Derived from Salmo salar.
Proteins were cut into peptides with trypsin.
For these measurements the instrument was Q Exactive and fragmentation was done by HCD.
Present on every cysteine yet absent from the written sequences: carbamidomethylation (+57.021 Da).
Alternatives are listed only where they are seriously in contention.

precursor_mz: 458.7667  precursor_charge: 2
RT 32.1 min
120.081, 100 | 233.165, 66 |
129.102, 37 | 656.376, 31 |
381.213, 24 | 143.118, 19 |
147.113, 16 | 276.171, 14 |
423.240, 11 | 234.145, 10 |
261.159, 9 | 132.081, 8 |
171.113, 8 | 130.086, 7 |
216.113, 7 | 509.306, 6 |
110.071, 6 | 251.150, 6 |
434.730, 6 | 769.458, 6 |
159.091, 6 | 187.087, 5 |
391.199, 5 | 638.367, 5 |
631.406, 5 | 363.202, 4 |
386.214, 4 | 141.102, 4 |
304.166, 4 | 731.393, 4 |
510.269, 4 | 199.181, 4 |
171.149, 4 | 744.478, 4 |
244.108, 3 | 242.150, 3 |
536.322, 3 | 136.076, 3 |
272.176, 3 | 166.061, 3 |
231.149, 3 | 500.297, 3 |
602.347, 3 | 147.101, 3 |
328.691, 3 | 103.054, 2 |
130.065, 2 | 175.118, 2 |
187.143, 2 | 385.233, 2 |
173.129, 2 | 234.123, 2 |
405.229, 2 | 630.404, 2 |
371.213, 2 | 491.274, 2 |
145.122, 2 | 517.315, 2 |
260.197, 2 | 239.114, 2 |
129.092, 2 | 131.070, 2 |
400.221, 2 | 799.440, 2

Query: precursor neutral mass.
A neutral mass of 915.519 Da follows from (m/z − 1.00728) × 2.

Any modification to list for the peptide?
None to report.

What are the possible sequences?
FIFKFSK, probability 0.99

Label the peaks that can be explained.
{"imm F": 120.081, "y1-H2O": 129.102, "y1-NH3": 130.086, "y1": 147.113, "a2": 233.165, "y2": 234.145, "b2": 261.159, "FK internal": 276.171, "y5++": 328.691, "y3-H2O": 363.202, "y3": 381.213, "y6++": 385.233, "FKF internal": 423.240, "y4": 509.306, "FKFS internal": 510.269, "b4": 536.322, "y5-H2O": 638.367, "y5": 656.376, "y6": 769.458}

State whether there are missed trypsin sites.
Number missed: 1, directly after K4.

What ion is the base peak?
You are looking at imm F at m/z 120.081, which corresponds to the immonium ion of phenylalanine.